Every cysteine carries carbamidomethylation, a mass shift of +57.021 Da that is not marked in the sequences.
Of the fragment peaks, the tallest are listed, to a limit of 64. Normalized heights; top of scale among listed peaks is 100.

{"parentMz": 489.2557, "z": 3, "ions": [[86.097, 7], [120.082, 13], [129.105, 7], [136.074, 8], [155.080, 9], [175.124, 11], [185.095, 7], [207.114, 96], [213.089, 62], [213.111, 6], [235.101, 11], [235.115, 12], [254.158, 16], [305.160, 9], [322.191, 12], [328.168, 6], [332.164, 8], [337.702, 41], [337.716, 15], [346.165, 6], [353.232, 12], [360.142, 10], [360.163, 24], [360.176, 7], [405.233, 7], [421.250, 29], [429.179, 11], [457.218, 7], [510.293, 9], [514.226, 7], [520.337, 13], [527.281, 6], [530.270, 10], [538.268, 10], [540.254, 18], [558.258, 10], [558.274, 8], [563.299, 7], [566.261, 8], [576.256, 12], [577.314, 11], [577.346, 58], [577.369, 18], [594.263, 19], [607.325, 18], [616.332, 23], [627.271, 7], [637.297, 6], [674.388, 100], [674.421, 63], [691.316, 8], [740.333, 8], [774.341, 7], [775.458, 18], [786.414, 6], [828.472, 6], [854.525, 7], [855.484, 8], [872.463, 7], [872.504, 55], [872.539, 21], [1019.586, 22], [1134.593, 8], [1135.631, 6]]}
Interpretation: SFPDFPTPGVVFR (very high, 99%)
Elemental formula: C71H100N16O18; Monoisotopic mass: 1464.7402 Da; Intensity explained: 63%; Organism: Homo sapiens
Annotation:
120.082: F immonium
175.124: y1
185.095: int PD-CO
207.114: a2
213.089: int PD
305.160: y2-NH3
322.191: y2
332.164: b3
337.702: y6++
421.250: y3
429.179: b4-H2O
510.293: y9++
520.337: y4
558.258: int PDFPT
576.256: b5-H2O
577.346: y5
594.263: b5
607.325: y11-H2O++
616.332: y11++
674.388: y6
691.316: b6
774.341: b7-H2O
775.458: y7
855.484: y8-NH3
872.504: y8
1019.586: y9
1134.593: y10

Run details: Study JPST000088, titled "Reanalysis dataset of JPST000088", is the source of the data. Material from Homo sapiens was analysed. Protease for the digest: trypsin. Instrument used: TripleTOF 5600.